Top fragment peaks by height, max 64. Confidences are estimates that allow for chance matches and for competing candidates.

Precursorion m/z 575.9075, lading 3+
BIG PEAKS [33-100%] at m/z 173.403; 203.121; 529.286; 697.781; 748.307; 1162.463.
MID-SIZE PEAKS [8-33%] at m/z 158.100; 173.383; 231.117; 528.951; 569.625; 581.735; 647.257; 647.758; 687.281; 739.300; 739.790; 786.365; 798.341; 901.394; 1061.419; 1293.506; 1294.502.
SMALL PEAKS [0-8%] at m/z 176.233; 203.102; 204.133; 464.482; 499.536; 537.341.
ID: MVTTMTC[+57.0215]DVC[+57.0215]HGEGK
ID confidence: 99%
Theoretical neutral mass: 1724.6990 Da | Matched intensity: 71% | Cleavages seen: 9 of 14 | From protein: Chaperone protein DnaJ (dnaJ2, A0A0D8FSR9) | Position in protein: 179-193 | Measured neutral mass: 1724.701 Da
Assigned peaks: 203.10 -> internal-TT | 203.12 -> a2 | 204.13 -> y2 | 231.12 -> b2 | 581.74 -> y10(2+) | 647.26 -> y11(2+) | 647.76 -> y11(2+) iso1 | 687.28 -> y6 | 697.78 -> y12(2+) | 739.30 -> y13-H2O(2+) | 739.79 -> y13-NH3(2+) | 748.31 -> y13(2+) | 786.37 -> y7 | 901.39 -> y8 | 1061.42 -> y9 | 1162.46 -> y10 | 1293.51 -> y11 | 1294.50 -> y11 iso1

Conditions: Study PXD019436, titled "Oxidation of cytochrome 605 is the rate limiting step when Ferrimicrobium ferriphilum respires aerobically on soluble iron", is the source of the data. Sample origin: Ferrimicrobium acidiphilum DSM 19497. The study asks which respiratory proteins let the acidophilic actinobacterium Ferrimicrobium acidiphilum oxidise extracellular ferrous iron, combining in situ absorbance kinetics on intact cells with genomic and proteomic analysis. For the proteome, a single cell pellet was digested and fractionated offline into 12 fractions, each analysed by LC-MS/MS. Conditions of this sample: run type: fraction series; strain: DSM 19497; material: cells; fraction: basic reverse phase fraction 06. Protease: trypsin. Mass spectrometer Orbitrap Fusion, fragmentation HCD.